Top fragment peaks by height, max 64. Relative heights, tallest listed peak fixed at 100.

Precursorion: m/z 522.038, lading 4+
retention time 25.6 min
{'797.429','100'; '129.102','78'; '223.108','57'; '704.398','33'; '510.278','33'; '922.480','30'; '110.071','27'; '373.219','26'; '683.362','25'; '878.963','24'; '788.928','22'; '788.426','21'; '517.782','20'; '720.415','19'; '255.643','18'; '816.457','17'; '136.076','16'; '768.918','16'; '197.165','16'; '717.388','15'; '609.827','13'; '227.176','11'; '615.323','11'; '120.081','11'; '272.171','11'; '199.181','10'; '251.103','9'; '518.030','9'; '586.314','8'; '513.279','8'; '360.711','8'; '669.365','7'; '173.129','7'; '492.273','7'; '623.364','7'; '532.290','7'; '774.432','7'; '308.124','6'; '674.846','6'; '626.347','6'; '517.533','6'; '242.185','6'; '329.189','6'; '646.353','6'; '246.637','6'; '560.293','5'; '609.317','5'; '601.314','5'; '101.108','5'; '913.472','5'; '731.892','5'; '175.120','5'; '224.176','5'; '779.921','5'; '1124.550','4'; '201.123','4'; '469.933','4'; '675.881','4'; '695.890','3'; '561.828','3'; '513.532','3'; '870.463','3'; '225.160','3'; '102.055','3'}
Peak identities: y14 2+ (797.43) | internal SY-CO (223.11) | y12 2+ (704.40) | y4 (510.28) | y16 2+ (922.48) | imm(H) (110.07) | y3 (373.22) | b12 2+ (683.36) | y15 2+ (878.96) | b14 2+ iso1 (788.93) | b14 2+ (788.43) | precursor-NH3 4+ (517.78) | y6 (720.42) | y4 2+ (255.64) | imm(Y) (136.08) | y13 2+ (768.92) | b11 2+ (609.83) | y16 3+ (615.32) | imm(F) (120.08) | y2 (272.17) | internal SY (251.10) | precursor-NH3 4+ iso1 (518.03) | y15 3+ (586.31) | y6 2+ (360.71) | internal IS-CO (173.13) | y5 (623.36) | internal ERVF (532.29) | internal SYG (308.12) | b12-NH3 2+ (674.85) | y10 2+ (626.35) | precursor-H2O 4+ (517.53) | b2 (242.19) | y4-H2O 2+ (246.64) | b10 2+ (560.29) | b11-NH3 2+ (601.31) | a1 (101.11) | y16-H2O 2+ (913.47) | b13 2+ (731.89) | y1 (175.12) | b2-H2O (224.18) | b14-NH3 2+ (779.92) | internal IS (201.12) | y12 3+ (469.93) | y11 2+ (675.88) | y12-NH3 2+ (695.89) | y9 2+ (561.83) | b2-NH3 (225.16) | imm(E) (102.06)
Candidates: {"KISYGEGVERVFPLHTPR": "99%"}
Elemental formula: C95H149N27O26
Calculated monoisotopic mass: 2084.1167 Da
Explained intensity: 77%
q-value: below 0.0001
Protein: Large ribosomal subunit protein bL19 (rplS, B2UM93)
Protein positions: 62-79
Residues whose order the peaks leave open: K1-I2

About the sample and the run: Biological source: Akkermansia muciniphila ATCC BAA-835. The proteins were cleaved with trypsin. How were the spectra acquired? On Orbitrap Exploris 480, using HCD.